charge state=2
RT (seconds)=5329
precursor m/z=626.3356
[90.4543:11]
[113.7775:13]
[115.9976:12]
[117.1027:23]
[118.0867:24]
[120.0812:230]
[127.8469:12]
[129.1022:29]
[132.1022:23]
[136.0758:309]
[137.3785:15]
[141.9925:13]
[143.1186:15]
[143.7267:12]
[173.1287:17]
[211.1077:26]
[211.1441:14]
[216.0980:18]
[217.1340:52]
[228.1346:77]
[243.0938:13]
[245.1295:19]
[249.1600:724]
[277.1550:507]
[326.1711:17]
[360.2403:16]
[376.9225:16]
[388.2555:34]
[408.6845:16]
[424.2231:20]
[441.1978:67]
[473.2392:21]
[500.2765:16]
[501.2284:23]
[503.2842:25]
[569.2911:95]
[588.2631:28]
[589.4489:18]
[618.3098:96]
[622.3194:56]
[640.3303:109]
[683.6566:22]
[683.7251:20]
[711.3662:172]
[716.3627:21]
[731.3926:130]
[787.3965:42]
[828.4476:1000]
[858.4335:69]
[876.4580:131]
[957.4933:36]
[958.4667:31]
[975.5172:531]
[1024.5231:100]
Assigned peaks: 118.0867 y(1); 120.0812 imm. F; 136.0758 imm. Y; 211.1441 internal PL; 217.1340 internal FP-28; 245.1295 internal FP; 249.1600 a(2); 277.1550 b(2); 326.1711 internal PLD; 388.2555 y(4); 424.2231 b(3); 441.1978 internal PLDD; 473.2392 internal FPLD; 503.2842 y(5); 569.2911 internal PLDDK; 618.3098 y(6); 640.3303 internal PLDDKA; 731.3926 y(7); 828.4476 y(8); 975.5172 y(9)
Call: YIFPLDDKAAV
Confidence: 99%
Mods: none
Theoretical neutral mass: 1250.6547 Da
Share of listed intensity explained: 78%
Cleavages seen: 7 of 10
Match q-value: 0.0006
Order not shown by the fragments: Y1-I2, K8-A10

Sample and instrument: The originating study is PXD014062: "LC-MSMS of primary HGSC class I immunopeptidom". Source organism: Homo sapiens. The experiment did not involve protease digestion of the sample. Which instrument? Q Exactive HF.